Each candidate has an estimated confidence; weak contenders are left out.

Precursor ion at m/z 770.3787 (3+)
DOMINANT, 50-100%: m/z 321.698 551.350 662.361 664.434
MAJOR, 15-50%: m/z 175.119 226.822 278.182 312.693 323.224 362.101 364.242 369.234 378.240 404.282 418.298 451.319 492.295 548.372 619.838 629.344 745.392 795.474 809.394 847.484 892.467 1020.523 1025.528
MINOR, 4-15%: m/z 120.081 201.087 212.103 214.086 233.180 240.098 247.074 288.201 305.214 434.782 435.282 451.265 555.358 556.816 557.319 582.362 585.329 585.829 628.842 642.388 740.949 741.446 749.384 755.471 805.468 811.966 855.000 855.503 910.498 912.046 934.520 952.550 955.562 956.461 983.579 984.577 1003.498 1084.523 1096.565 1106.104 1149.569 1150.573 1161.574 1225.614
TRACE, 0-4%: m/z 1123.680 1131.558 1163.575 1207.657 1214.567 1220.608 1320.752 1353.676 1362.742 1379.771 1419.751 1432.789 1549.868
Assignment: [TMTpro]-VFIMDDAEQFM[Oxidation]PNYLR [confident, 99%]
Mods: a TMTpro tag on the N-terminus and oxidation on M11
Precursor mass error: -2.2 ppm
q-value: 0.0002
Labelled peaks: 175.119 y(1); 288.201 y(2); 451.265 y(3); 662.361 y(5); 809.394 y(6); 956.461 y(7); 1084.523 y(8); 404.282 b(1); 551.350 b(2); 664.434 b(3); 795.474 b(4); 910.498 b(5); 1025.528 b(6); 1096.565 b(7); 1225.614 b(8); 1353.676 b(9); 892.467 y(7)-64; 1020.523 y(8)-64; 1149.569 y(9)-64; 1220.608 y(10)-64; 362.101 MDD internal; 120.081 imm(F); 305.214 whole tag; 1150.573 y(9)-64 M+1

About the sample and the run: Digestion enzyme: trypsin. Measurements were performed with Orbitrap Fusion Lumos as the instrument.